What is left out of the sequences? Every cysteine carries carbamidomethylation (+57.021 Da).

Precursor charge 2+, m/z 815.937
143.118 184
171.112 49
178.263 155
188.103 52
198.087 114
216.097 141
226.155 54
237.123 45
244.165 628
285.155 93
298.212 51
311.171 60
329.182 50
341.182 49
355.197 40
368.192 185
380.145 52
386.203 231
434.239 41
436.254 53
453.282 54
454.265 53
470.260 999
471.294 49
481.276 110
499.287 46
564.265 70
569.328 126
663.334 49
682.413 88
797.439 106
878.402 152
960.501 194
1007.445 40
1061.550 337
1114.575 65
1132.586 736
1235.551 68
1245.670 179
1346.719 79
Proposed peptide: GINTLATYDLVPEPK (prob. 0.99)
Modified residues: none | Explained intensity: 85% | Bond coverage: 11 of 14 | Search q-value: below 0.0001 | Precursor neutral mass: 1629.859 Da
Fragment annotation: 470.260 (y4), 1132.586 (y10), 244.165 (y2), 1061.550 (y9), 386.203 (b4), 960.501 (y8), 368.192 (b4-18), 143.118 (a2), 1245.670 (y11), 216.097 (int. NT), 569.328 (y5), 198.087 (int. NT-18), 481.276 (b5-18), 797.439 (y7), 285.155 (b3), 682.413 (y6), 1346.719 (y12), 1114.575 (y10-18), 311.171 (int. INT-18), 226.155 (y2-18), 188.103 (int. NT-28), 380.145 (int. TYD), 329.182 (int. INT), 171.112 (b2), 471.294 (a5), 499.287 (b5), 355.197 (y3-18)
Probably mixed in: AILVDLEPGTM[Oxidation]DSVR, 2+, precursor 816.42. Ions: 298.212 (b3), 878.402 (y8), 1007.445 (y9), 1235.551 (y11)

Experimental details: Recorded for this sample: organism: Papio (baboon). The sample was digested using trypsin. Precursors were fragmented using HCD; instrument: Orbitrap Fusion Lumos.